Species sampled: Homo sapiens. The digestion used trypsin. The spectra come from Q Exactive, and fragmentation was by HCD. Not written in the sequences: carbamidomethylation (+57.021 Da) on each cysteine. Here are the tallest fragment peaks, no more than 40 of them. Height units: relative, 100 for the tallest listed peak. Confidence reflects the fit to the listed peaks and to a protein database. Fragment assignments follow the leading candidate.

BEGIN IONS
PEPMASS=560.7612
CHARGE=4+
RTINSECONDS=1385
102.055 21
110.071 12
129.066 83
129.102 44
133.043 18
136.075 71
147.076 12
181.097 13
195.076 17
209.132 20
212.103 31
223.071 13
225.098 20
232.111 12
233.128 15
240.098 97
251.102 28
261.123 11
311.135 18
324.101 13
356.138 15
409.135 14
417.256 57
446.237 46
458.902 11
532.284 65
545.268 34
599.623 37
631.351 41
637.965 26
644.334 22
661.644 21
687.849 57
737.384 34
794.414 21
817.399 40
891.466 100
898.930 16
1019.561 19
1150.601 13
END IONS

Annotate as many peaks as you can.
417.256 → y_4
209.132 → y_4++
532.284 → y_5 +D
631.351 → y_6 +V
794.414 → y_7 +Y
891.466 → y_8 +P
446.237 → y_8++
1019.561 → y_9 +K
1150.601 → y_10 +M
644.334 → y_11++ +H
687.849 → y_12++ +S
458.902 → y_12+++
737.384 → y_13++ +V
817.399 → y_14++ +C
545.268 → y_14+++
898.930 → y_15++ +Y
599.623 → y_15+++
637.965 → y_16+++ +D
661.644 → y_17+++ +A
240.098 → b_2-H2O
311.135 → b_3-H2O
102.055 → a_1
225.098 → int. SH
233.128 → int. PY-CO
261.123 → int. PY
324.101 → int. YC
356.138 → int. SHM
110.071 → imm. H
133.043 → imm. C(cam)
136.075 → imm. Y

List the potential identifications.
EQADYCVSHMKPYVDGKGR
Probability: 99%
Next best: none found

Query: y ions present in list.
y4, y5, y6, y7, y8, y9, y10, y11, y12, y13, y14, y15, y16 and y17.